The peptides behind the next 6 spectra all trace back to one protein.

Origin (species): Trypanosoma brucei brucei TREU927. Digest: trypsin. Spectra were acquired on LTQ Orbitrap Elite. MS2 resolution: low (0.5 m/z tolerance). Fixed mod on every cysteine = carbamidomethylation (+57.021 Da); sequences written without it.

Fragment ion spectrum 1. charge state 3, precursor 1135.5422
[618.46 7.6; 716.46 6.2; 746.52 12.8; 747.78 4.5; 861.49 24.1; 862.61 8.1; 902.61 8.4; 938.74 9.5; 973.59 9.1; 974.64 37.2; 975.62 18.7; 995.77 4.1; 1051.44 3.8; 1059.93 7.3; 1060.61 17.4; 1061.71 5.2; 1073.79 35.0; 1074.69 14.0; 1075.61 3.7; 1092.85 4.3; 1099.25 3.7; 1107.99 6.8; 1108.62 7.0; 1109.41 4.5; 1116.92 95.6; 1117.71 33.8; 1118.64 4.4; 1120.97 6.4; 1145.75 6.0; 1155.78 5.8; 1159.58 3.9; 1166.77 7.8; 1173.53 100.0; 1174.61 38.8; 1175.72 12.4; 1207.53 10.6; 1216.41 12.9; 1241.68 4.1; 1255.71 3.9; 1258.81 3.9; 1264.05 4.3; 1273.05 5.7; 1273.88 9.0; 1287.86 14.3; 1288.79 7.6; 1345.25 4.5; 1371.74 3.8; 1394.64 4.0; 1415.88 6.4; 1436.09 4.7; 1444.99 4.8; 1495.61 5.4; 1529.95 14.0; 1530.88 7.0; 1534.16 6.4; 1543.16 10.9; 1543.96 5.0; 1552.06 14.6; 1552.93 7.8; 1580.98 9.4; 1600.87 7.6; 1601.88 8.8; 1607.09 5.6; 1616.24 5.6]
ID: RCGVGADGEASLPSCSSLANQDVVLDQTTIGAR, high
Explained peaks: 618.46 (y6), 716.46 (b7), 746.52 (y7), 861.49 (y8), 862.61 (y8 iso1), 902.61 (b9), 938.74 (b19 2+), 973.59 (b10), 974.64 (y9), 975.62 (y9 iso1), 995.77 (b20 2+), 1060.61 (b11), 1061.71 (b11 iso1), 1073.79 (y10), 1074.69 (y10 iso1), 1116.92 (y21 2+), 1166.77 (b23 2+), 1173.53 (y22 2+), 1216.41 (b24 2+), 1287.86 (y12), 1288.79 (y12 iso1), 1345.25 (y26 2+), 1415.88 (y13), 1444.99 (b28 2+), 1529.95 (y14), 1530.88 (y14 iso1), 1552.06 (b30 2+), 1600.87 (y15), 1601.88 (y15 iso1)

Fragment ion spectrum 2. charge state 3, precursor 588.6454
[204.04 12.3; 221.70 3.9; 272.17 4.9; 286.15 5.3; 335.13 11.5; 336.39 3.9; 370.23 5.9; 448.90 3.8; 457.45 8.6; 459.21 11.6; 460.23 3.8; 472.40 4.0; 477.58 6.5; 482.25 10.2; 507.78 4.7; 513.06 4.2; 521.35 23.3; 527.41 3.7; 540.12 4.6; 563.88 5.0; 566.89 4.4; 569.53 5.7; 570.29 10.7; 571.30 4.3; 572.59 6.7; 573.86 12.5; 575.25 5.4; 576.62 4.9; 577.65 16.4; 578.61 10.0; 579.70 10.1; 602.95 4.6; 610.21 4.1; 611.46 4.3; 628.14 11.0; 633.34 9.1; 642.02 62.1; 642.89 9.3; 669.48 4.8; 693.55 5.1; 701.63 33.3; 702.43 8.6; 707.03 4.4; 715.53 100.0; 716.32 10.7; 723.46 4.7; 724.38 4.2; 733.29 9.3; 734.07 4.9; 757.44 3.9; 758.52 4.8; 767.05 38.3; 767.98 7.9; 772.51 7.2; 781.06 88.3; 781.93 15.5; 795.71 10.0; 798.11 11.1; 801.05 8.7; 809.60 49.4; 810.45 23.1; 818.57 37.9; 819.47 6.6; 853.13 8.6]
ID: RREETLQQLQFMGK, high
Explained peaks: 204.04 (y2), 335.13 (y3), 457.45 (b7 2+), 482.25 (y4), 521.35 (b8 2+), 577.65 (b9 2+), 610.21 (y5), 642.02 (b10 2+), 715.53 (b11 2+), 723.46 (y6), 781.06 (b12 2+), 809.60 (b13 2+)

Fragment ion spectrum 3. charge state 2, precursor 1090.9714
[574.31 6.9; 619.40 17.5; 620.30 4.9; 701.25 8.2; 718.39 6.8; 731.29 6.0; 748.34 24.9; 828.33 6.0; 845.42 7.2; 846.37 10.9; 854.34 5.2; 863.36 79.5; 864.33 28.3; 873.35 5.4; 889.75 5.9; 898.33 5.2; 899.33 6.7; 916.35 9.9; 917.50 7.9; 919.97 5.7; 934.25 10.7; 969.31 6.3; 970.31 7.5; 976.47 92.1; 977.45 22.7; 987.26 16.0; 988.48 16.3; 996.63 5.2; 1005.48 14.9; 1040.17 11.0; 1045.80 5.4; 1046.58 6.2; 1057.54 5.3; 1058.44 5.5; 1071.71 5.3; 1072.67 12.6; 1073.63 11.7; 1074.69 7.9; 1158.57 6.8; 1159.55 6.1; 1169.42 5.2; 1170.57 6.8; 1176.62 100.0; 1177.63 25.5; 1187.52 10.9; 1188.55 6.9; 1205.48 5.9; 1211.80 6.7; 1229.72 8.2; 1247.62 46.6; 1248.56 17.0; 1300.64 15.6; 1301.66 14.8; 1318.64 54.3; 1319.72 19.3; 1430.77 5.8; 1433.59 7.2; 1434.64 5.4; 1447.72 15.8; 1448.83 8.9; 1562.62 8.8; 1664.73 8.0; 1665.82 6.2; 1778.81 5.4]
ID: TWDNGCEAASILDENSDGVK, high
Explained peaks: 574.31 (b5), 619.40 (y6), 620.30 (y6 iso1), 731.29 (y7-NH3), 748.34 (y7), 846.37 (y8-NH3 or b7-NH3), 863.36 (y8 or b7), 916.35 (b8-H2O), 934.25 (b8), 976.47 (y9), 977.45 (y9 iso1), 987.26 (b9-H2O), 988.48 (b9-NH3), 1005.48 (b9), 1158.57 (y11-H2O), 1176.62 (y11), 1177.63 (y11 iso1), 1187.52 (b11-H2O), 1205.48 (b11), 1247.62 (y12), 1248.56 (y12 iso1), 1300.64 (y13-H2O or b12-H2O), 1318.64 (y13), 1319.72 (y13 iso1), 1430.77 (y14-NH3), 1433.59 (b13), 1434.64 (b13 iso1), 1447.72 (y14), 1448.83 (y14 iso1), 1562.62 (b14), 1664.73 (y16), 1665.82 (y16 iso1), 1778.81 (y17)

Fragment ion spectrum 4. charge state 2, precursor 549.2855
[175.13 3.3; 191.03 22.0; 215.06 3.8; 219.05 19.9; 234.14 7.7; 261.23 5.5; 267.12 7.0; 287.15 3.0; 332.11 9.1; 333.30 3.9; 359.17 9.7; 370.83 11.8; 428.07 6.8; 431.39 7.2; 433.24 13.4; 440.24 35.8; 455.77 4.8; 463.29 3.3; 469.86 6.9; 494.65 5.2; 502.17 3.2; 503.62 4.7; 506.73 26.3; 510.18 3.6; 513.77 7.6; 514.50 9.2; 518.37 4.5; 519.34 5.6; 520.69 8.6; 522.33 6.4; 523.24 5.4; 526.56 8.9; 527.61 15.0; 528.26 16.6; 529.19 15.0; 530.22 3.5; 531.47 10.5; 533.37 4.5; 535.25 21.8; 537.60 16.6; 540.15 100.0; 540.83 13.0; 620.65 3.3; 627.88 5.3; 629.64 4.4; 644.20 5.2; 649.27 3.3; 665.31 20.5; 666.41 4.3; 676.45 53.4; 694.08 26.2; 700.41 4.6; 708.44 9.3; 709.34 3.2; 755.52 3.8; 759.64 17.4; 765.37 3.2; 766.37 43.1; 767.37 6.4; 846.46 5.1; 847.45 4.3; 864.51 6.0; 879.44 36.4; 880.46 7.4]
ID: AFLTCTAVSK, high
Explained peaks: 191.03 (a2), 219.05 (b2), 234.14 (y2), 332.11 (b3), 433.24 (b4), 440.24 (y8 2+), 513.77 (y9 2+), 540.15 (precursor-H2O 2+), 665.31 (y6), 765.37 (b7), 766.37 (y7), 767.37 (y7 iso1), 846.46 (b8-H2O), 864.51 (b8), 879.44 (y8), 880.46 (y8 iso1)

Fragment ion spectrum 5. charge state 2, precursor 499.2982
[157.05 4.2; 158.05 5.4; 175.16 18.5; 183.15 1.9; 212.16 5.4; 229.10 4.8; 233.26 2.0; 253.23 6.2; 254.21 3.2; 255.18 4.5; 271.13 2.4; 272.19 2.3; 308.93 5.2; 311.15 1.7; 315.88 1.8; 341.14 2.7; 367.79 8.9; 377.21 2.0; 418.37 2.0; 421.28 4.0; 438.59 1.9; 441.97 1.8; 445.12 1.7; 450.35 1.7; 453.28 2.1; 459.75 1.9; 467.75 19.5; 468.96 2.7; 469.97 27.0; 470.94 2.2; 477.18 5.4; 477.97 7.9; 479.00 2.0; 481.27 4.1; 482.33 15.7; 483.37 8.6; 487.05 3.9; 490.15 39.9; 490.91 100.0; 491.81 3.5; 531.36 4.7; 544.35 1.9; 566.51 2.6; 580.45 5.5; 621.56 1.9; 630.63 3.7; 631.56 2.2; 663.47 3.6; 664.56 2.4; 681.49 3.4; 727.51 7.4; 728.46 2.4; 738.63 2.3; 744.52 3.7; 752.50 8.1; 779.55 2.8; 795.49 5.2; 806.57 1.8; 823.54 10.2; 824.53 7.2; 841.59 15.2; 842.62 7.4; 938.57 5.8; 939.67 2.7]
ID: RPNVITAAR, high
Explained peaks: 158.05 (y1-NH3), 175.16 (y1), 229.10 (y2-NH3), 254.21 (b2), 367.79 (b7-H2O 2+), 421.28 (y8 2+), 490.15 (precursor-H2O 2+), 531.36 (y5), 580.45 (b5), 663.47 (b6-H2O), 681.49 (b6), 727.51 (y7-NH3), 728.46 (y7-NH3 iso1), 744.52 (y7), 752.50 (b7), 795.49 (a8), 823.54 (b8), 841.59 (y8), 842.62 (y8 iso1)

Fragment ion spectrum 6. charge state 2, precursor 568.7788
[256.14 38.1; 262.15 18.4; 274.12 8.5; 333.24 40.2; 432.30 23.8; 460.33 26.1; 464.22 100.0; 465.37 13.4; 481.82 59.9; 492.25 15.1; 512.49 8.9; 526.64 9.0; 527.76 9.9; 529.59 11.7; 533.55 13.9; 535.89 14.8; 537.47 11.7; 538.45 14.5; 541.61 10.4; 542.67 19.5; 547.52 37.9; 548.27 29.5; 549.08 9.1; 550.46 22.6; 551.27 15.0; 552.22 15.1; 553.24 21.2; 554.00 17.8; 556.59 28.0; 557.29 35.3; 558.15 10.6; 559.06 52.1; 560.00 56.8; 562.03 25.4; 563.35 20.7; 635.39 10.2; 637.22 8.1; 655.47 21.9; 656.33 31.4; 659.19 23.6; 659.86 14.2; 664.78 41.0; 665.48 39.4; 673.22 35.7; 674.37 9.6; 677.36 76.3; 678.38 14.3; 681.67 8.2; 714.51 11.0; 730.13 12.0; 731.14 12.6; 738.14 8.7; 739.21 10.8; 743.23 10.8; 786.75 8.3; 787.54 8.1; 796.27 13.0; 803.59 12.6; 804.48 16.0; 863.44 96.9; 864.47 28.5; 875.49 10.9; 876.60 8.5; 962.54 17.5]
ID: SSVWNVMASR, high
Explained peaks: 256.14 (b3-H2O), 262.15 (y2), 274.12 (b3), 333.24 (y3), 432.30 (y7 2+ or a4), 460.33 (b4), 464.22 (y4), 465.37 (y4 iso1), 481.82 (y8 2+), 557.29 (b5-NH3), 558.15 (b5-NH3 iso1), 560.00 (precursor-H2O 2+), 563.35 (y5), 656.33 (b6-NH3), 673.22 (b6), 674.37 (b6 iso1), 677.36 (y6), 678.38 (y6 iso1), 804.48 (b7), 863.44 (y7), 864.47 (y7 iso1), 875.49 (b8), 962.54 (y8)

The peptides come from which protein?
Uncharacterized protein (Tb10.70.3940, Q38BP8).